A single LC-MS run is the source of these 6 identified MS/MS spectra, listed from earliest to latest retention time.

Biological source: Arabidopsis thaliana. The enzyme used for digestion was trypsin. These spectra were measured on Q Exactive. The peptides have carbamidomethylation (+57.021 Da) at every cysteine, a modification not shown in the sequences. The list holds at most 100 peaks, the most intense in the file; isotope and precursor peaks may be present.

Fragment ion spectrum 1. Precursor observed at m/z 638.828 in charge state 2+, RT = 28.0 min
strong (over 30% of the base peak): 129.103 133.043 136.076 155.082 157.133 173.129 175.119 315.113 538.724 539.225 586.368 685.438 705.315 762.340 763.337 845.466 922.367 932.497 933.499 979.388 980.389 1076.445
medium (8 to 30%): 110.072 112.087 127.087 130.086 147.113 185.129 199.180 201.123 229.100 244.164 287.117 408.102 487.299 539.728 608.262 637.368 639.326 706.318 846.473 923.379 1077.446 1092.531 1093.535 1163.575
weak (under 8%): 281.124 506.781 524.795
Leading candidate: IACSCVVSRPK, probability 0.99
Monoisotopic mass: 1275.6428 Da; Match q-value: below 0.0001
Fragment annotation: 112.087 = Imm-R-NH3 | 129.103 = y1-H2O+ | 130.086 = y1-NH3+ | 133.043 = Imm-C(cam) | 147.113 = y1+ | 157.133 = a2+ | 185.129 = b2+ | 244.164 = y2+ | 408.102 = internal-CSC | 487.299 = y4+ | 586.368 = y5+ | 685.438 = y6+ | 845.466 = y7+ | 846.473 = y7+ isotope | 932.497 = y8+ | 933.499 = y8+ isotope | 1092.531 = y9+ | 1093.535 = y9+ isotope | 1163.575 = y10+
Apparently also in the isolation window: SLPGCGPGSSSDR (2+, m/z 638.78): 175.119 = y1+ | 201.123 = b2+ | 608.262 = y6+ | 705.315 = y7+ | 762.340 = y8+ | 922.367 = y9+ | 979.388 = y10+ | 1076.445 = y11+

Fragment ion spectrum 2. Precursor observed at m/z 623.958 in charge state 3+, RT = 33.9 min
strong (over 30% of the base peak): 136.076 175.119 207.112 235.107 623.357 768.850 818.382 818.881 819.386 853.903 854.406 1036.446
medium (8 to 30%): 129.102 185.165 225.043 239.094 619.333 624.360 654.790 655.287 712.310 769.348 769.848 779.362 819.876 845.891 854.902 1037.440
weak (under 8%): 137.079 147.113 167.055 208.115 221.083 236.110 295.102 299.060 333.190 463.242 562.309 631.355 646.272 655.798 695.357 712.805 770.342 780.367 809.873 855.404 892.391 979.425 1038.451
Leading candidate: YAVIDRDEECGVCKR, probability 0.99
Monoisotopic mass: 1868.8509 Da; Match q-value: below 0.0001
Fragment annotation: 136.076 = Imm-Y | 137.079 = Imm-Y isotope | 175.119 = y1+ | 207.112 = a2+ | 208.115 = a2+ isotope | 235.107 = b2+ | 236.110 = b2+ isotope | 463.242 = y3+ | 562.309 = y4+ | 619.333 = y5+ | 646.272 = b11-NH3++ | 712.310 = y11++ | 712.805 = y11++ isotope | 768.850 = y12++ | 769.348 = y12++ isotope | 769.848 = y12++ 2nd isotope | 779.362 = y6+ | 780.367 = y6+ isotope | 809.873 = y13-NH3++ | 818.382 = y13++ | 818.881 = y13++ isotope | 819.386 = y13++ 2nd isotope | 853.903 = y14++ | 854.406 = y14++ isotope | 854.902 = y14++ 2nd isotope | 855.404 = y14++ 3rd isotope

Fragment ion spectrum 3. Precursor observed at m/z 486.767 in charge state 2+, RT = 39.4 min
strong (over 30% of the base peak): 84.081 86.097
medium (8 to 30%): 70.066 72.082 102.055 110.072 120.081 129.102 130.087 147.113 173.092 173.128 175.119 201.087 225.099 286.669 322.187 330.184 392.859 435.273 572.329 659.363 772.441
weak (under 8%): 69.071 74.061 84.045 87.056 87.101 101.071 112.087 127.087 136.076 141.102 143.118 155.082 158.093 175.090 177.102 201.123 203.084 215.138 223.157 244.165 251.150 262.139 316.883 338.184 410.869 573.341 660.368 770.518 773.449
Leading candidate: AEISHIFR, probability 0.99
Monoisotopic mass: 971.5189 Da; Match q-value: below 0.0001
Fragment annotation: 84.045 = Imm-E-H2O | 86.097 = Imm-L/I | 87.101 = Imm-L/I isotope | 102.055 = Imm-E | 110.072 = Imm-H | 112.087 = Imm-R-NH3 | 120.081 = Imm-F | 158.093 = y1-NH3+ | 173.092 = a2+ | 173.128 = internal-IS-CO | 175.119 = y1+ | 201.087 = b2+ | 201.123 = internal-IS | 223.157 = internal-HI-CO | 225.099 = internal-SH | 251.150 = internal-HI | 286.669 = y4++ | 322.187 = y2+ | 330.184 = y5++ | 338.184 = internal-ISH | 435.273 = y3+ | 572.329 = y4+ | 659.363 = y5+ | 660.368 = y5+ isotope | 772.441 = y6+ | 773.449 = y6+ isotope

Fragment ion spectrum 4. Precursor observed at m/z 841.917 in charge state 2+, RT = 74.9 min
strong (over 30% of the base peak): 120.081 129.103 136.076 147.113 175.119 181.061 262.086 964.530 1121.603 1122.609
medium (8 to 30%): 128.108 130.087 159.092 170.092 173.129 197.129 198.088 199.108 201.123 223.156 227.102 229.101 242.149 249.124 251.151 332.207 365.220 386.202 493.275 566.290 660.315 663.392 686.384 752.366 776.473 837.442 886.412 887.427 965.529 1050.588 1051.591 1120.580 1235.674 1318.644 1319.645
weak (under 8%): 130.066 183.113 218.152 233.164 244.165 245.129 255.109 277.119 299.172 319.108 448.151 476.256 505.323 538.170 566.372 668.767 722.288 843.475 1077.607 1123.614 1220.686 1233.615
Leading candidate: NM[Oxidation]GESALGMIGIQFAK, probability 0.99
Monoisotopic mass: 1681.8168 Da; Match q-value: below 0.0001
Fragment annotation: 120.081 = Imm-F | 129.103 = y1-H2O+ | 130.087 = y1-NH3+ | 147.113 = y1+ | 198.088 = b2-CH4SO+ | 201.123 = y2-NH3+ | 218.152 = y2+ | 242.149 = internal-ALG | 255.109 = b3-CH4SO+ | 262.086 = b2+ | 299.172 = internal-GIQ | 319.108 = b3+ | 365.220 = y3+ | 448.151 = b4+ | 476.256 = y4-NH3+ | 493.275 = y4+ | 663.392 = y6+ | 776.473 = y7+ | 964.530 = y9+ | 965.529 = y9+ isotope | 1077.607 = y10+ | 1235.674 = y12+

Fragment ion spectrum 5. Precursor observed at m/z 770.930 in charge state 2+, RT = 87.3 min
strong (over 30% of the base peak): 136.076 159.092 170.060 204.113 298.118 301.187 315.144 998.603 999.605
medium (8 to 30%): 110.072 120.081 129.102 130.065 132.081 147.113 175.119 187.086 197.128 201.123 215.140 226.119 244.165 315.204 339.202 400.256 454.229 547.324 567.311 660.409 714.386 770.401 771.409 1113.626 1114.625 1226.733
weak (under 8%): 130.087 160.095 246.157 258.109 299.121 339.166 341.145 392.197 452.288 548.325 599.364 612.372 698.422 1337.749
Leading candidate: WQIDPQLLFVGPK, probability 0.99
Monoisotopic mass: 1539.8449 Da; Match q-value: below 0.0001
Fragment annotation: 120.081 = Imm-F | 129.102 = y1-H2O+ | 130.087 = y1-NH3+ | 147.113 = y1+ | 159.092 = Imm-W | 160.095 = Imm-W isotope | 226.119 = internal-PQ | 244.165 = y2+ | 298.118 = b2-NH3+ | 299.121 = b2-NH3+ isotope | 301.187 = y3+ | 315.144 = b2+ | 339.202 = internal-PQL | 341.145 = internal-DPQ | 400.256 = y4+ | 452.288 = internal-PQLL | 454.229 = internal-QIDP | 547.324 = y5+ | 548.325 = y5+ isotope | 660.409 = y6+ | 698.422 = internal-PQLLFV | 998.603 = y9+ | 999.605 = y9+ isotope | 1113.626 = y10+ | 1114.625 = y10+ isotope | 1337.749 = y12-NH3+

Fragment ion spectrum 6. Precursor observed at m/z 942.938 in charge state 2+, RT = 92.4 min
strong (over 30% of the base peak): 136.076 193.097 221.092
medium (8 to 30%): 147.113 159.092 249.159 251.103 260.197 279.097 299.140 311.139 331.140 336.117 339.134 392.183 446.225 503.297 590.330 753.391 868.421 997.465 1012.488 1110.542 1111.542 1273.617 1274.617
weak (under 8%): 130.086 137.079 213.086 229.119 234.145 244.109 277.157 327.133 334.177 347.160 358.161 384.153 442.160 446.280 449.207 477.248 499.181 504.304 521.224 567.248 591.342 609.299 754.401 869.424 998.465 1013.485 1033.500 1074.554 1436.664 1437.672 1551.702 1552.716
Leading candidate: GYLDYYLEDYSGWLK, probability 0.99
Monoisotopic mass: 1883.8618 Da; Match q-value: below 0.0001
Fragment annotation: 130.086 = y1-NH3+ | 136.076 = Imm-Y | 137.079 = Imm-Y isotope | 147.113 = y1+ | 159.092 = Imm-W | 193.097 = a2+ | 221.092 = b2+ | 229.119 = internal-LD | 244.109 = internal-GW | 249.159 = internal-YL-CO | 251.103 = internal-YS | 260.197 = y2+ | 277.157 = internal-YL | 279.097 = internal-DY | 299.140 = internal-YY-CO | 327.133 = internal-YY | 331.140 = internal-SGW | 334.177 = b3+ | 358.161 = internal-LED | 392.183 = internal-YLD | 442.160 = internal-DYY | 446.280 = y3+ | 449.207 = b4+ | 503.297 = y4+ | 504.304 = y4+ isotope | 521.224 = internal-YLED | 590.330 = y5+ | 753.391 = y6+ | 754.401 = y6+ isotope | 868.421 = y7+ | 869.424 = y7+ isotope | 997.465 = y8+ | 998.465 = y8+ isotope | 1110.542 = y9+ | 1111.542 = y9+ isotope | 1273.617 = y10+ | 1274.617 = y10+ isotope | 1436.664 = y11+ | 1437.672 = y11+ isotope | 1551.702 = y12+ | 1552.716 = y12+ isotope